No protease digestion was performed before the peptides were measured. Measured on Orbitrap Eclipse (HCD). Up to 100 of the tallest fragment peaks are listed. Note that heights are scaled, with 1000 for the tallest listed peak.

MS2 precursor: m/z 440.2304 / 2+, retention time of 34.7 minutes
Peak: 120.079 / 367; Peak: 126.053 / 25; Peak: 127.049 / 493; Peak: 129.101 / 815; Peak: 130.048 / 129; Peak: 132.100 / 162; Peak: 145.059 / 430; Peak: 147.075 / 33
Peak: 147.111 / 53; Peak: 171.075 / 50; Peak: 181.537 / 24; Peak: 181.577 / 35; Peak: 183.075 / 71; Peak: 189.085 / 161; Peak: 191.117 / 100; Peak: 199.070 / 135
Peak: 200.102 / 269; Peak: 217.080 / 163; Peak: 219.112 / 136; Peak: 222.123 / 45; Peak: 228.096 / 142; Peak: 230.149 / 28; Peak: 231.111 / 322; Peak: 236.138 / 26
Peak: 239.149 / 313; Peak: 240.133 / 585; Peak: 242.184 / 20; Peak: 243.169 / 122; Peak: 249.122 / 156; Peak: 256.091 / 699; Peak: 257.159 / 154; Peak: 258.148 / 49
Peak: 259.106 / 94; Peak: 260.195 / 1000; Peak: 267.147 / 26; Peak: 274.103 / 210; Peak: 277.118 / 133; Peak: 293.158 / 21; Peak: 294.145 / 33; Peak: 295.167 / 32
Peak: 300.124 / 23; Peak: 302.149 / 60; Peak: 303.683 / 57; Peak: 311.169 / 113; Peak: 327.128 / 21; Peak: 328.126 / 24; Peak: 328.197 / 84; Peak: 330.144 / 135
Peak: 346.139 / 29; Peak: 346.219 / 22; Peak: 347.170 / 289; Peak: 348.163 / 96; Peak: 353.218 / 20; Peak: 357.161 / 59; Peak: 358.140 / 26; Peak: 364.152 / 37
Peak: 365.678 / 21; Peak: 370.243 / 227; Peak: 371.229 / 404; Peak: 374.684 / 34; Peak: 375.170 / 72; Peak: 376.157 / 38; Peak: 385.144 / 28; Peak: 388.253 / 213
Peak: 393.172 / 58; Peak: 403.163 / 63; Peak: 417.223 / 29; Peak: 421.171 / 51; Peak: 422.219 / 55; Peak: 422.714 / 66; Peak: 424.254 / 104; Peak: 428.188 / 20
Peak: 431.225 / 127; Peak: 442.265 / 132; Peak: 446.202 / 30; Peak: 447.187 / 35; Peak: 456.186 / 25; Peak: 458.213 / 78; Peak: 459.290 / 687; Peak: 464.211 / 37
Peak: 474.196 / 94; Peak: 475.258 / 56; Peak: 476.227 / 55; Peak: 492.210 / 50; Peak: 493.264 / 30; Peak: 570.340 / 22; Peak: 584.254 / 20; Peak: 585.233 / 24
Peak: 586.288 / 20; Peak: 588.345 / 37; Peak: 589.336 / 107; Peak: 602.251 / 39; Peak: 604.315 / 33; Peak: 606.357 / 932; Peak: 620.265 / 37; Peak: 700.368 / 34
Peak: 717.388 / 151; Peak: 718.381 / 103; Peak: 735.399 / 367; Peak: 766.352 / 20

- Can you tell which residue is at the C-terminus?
  Leucine or isoleucine (L/I)

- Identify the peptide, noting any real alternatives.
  {"GSEFAQKL": "very strong"}

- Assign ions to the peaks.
  260.195 (y2); 606.357 (y5); 256.091 (b3-H2O); 459.290 (y4); 127.049 (b2-H2O); 145.059 (b2); 371.229 (y3-NH3); 120.079 (F immonium); 735.399 (y6); 347.170 (int FAQ); 200.102 (int AQ); 370.243 (y3-H2O); 388.253 (y3); 274.103 (b3); 217.080 (int SE); 132.100 (y1); 189.085 (int SE-CO); 249.122 (int EF-CO); 257.159 (int QK); 717.388 (y6-H2O); 219.112 (int FA); 199.070 (int SE-H2O); 277.118 (int EF); 442.265 (y4-NH3); 431.225 (p-H2O^2); 243.169 (y2-NH3); 589.336 (y5-NH3); 191.117 (int FA-CO); 259.106 (int EF-H2O); 474.196 (b5-H2O); 328.197 (int AQK); 403.163 (b4-H2O); 393.172 (a4); 303.683 (y5^2); 421.171 (b4); 492.210 (b5); 602.251 (b6-H2O); 620.265 (b6); 364.152 (int SEF); 464.211 (a5); 374.684 (b7^2); 295.167 (y5-NH3^2); 346.139 (int SEF-H2O); 230.149 (y4^2); 365.678 (b7-H2O^2); 242.184 (y2-H2O)

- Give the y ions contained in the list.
  y1, y2, y3, y4, y5 and y6.